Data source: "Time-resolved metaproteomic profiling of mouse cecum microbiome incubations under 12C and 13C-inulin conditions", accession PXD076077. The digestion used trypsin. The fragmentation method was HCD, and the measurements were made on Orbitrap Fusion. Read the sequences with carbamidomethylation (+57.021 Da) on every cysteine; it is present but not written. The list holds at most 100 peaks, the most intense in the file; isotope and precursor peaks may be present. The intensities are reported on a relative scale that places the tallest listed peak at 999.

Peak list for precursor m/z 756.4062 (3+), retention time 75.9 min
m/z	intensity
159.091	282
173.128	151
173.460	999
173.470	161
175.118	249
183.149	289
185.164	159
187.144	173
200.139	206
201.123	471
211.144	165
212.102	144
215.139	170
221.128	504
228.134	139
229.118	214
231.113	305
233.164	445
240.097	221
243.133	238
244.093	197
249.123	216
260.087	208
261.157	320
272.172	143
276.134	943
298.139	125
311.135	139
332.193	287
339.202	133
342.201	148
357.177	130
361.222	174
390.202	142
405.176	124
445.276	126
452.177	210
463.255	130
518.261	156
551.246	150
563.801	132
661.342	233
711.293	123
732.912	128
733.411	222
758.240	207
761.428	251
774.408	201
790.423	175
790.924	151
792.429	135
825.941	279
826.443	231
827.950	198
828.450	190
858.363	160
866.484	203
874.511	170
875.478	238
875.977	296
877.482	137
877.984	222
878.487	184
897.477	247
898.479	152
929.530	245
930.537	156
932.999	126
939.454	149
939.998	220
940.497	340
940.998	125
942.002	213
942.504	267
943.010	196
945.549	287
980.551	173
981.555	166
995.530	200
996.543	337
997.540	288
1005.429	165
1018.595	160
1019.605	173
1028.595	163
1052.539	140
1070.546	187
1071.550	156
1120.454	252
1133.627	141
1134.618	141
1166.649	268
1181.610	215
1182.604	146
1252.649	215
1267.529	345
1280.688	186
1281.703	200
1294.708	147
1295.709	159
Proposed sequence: GAFIEVADGIQGLVHVSEIANK (0.99)
Formula: C101H163N27O32; Theoretical neutral mass: 2266.1957 Da; Error: +0.5 ppm; Bond coverage: 13 of 21; Precursor neutral mass: 2266.197 Da; Peptide ends: one end was not made by the enzyme
Peaks accounted for: internal ADG 244.093, y2 261.157, b3 276.134, y3 332.193, internal IEV 342.201, internal ADGI 357.177, internal FIE 390.202, y4 445.276, b5 518.261, y14^2 732.912, y14^2+i 733.411, y15^2 790.423, y15^2+i 790.924, y16^2 825.941, y16^2+i 826.443, y17^2 875.478, y17^2+i 875.977, y8 897.477, y8+i 898.479, y18^2 939.998, y18^2+i 940.497, y18^2+2i 940.998, y9 996.543, y9+i 997.540, b21-NH3^2 1052.539, y11 1166.649, y12 1294.708, y12+i 1295.709